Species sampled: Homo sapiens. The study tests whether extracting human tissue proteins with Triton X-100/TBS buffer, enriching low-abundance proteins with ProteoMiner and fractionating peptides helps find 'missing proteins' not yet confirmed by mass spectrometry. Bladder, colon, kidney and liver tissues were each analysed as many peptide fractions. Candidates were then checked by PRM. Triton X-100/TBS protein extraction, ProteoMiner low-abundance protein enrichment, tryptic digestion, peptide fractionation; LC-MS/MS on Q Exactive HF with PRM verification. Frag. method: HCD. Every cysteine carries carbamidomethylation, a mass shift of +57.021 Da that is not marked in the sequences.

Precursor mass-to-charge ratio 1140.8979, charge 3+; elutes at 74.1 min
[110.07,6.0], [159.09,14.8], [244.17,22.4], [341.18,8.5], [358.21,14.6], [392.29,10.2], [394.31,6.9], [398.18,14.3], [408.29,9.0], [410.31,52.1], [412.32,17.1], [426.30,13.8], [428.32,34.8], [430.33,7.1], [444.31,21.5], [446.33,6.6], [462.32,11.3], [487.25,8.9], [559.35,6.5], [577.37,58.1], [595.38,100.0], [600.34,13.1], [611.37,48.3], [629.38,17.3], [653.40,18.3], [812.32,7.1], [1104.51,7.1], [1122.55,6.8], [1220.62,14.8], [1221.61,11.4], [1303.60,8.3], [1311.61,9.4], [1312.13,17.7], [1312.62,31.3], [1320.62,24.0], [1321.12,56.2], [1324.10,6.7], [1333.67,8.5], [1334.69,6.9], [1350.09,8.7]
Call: PIPVTPKNPWSMDENLMHISYEAGILENPK [low]
Precursor neutral mass: 3419.672 Da
Peak assignments:
* 244.17 = y2
* 358.21 = y3
* 487.25 = y4
* 600.34 = y5
* 1220.62 = y11
* 341.18 = y3-17
* 110.07 = Imm-H
* 159.09 = Imm-W